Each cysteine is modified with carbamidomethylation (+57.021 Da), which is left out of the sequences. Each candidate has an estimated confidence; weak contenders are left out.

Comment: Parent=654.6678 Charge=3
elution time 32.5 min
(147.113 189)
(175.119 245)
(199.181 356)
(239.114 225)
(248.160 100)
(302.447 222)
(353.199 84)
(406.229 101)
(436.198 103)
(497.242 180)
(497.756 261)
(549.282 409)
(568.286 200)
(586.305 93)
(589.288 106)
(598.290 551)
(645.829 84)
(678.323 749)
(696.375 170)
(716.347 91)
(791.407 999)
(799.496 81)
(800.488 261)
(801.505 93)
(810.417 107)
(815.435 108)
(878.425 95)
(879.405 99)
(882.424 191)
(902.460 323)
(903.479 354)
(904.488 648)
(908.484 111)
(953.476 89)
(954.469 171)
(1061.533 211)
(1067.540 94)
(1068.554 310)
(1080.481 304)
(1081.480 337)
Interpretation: RPQDAKNTM[+15.9949]ILEICTR (prob. 0.99)
PTMs: oxidation on M9
Elemental formula: C80H140N26O27S2
Calculated mass: 1960.9823 Da
Intensity explained: 41%
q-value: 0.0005
From protein: Complement C3 (C3, P01024)
Residues: 1376-1391
Protein's organism: Homo sapiens
Peak identities: {"175.119": "y1", "436.198": "y3", "497.242": "b4", "549.282": "y4", "568.286": "b5", "586.305": "b10++", "678.323": "y5", "696.375": "b6", "791.407": "y6", "810.417": "b7", "904.488": "y7"}

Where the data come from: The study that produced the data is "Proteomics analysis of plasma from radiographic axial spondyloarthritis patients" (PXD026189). Material from Homo sapiens was analysed. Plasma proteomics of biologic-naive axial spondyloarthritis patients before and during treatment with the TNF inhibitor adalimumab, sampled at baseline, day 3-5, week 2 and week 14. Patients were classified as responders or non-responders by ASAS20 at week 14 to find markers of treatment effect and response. Experimental condition: material: depleted plasma; time: baseline; treatment: none (pre-treatment); clinical group: axial spondyloarthritis, responder. Digestion enzyme: trypsin. Run on Q Exactive HF.